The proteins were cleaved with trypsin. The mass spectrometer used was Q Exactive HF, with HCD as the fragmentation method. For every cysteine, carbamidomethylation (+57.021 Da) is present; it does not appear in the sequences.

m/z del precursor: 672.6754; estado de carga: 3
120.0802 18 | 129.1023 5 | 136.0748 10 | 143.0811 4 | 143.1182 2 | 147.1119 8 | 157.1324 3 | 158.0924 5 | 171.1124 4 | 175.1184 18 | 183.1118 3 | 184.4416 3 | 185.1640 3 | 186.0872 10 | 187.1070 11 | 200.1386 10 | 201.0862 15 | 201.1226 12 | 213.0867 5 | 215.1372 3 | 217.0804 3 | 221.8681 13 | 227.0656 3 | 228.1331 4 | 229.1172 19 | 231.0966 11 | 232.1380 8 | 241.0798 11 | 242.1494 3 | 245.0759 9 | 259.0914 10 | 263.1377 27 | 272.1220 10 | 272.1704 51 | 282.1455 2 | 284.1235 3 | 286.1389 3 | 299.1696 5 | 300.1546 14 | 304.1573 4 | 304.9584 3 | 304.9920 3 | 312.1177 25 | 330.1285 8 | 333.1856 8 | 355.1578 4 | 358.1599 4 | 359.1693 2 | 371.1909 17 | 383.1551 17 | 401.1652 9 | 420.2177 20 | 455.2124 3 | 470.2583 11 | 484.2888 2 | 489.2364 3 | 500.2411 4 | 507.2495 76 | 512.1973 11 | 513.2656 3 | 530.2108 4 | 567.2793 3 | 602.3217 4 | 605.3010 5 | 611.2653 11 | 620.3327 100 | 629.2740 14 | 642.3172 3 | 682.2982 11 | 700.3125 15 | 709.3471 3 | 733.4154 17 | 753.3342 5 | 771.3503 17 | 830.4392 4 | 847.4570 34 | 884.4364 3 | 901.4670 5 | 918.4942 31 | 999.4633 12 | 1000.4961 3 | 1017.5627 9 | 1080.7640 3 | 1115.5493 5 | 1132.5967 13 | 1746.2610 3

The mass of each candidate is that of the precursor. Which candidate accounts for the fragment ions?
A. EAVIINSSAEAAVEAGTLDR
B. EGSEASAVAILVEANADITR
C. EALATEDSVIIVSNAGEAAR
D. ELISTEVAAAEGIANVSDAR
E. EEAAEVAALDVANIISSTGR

The peptide is EEAAEVAALDVANIISSTGR (E).

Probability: 99%
Fragment matches: 175.1184 is y(1) | 232.1380 is y(2) | 333.1856 is y(3) | 420.2177 is y(4) | 507.2495 is y(5) | 620.3327 is y(6) | 733.4154 is y(7) | 847.4570 is y(8) | 918.4942 is y(9) | 1017.5627 is y(10) | 1132.5967 is y(11) | 259.0914 is b(2) | 330.1285 is b(3) | 401.1652 is b(4) | 530.2108 is b(5) | 629.2740 is b(6) | 700.3125 is b(7) | 771.3503 is b(8) | 884.4364 is b(9) | 999.4633 is b(10) | 158.0924 is y(1)-NH3 | 489.2364 is y(5)-H2O | 602.3217 is y(6)-H2O | 830.4392 is y(8)-NH3 | 901.4670 is y(9)-NH3 | 241.0798 is b(2)-H2O | 312.1177 is b(3)-H2O | 383.1551 is b(4)-H2O | 512.1973 is b(5)-H2O | 611.2653 is b(6)-H2O | 682.2982 is b(7)-H2O | 753.3342 is b(8)-H2O | 231.0966 is a(2) | 143.0811 is int. AA | 143.1182 is int. VA-CO | 171.1124 is int. VA | 183.1118 is int. IS-H2O | 186.0872 is int. AN | 200.1386 is int. NI-CO | 201.0862 is int. EA | 201.1226 is int. IS | 228.1331 is int. NI | 229.1172 is int. EV | 242.1494 is int. VAA | 272.1220 is int. EAA | 282.1455 is int. AEV-H2O | 286.1389 is int. DVA | 299.1696 is int. ANI | 300.1546 is int. AEV | 371.1909 is int. AAEV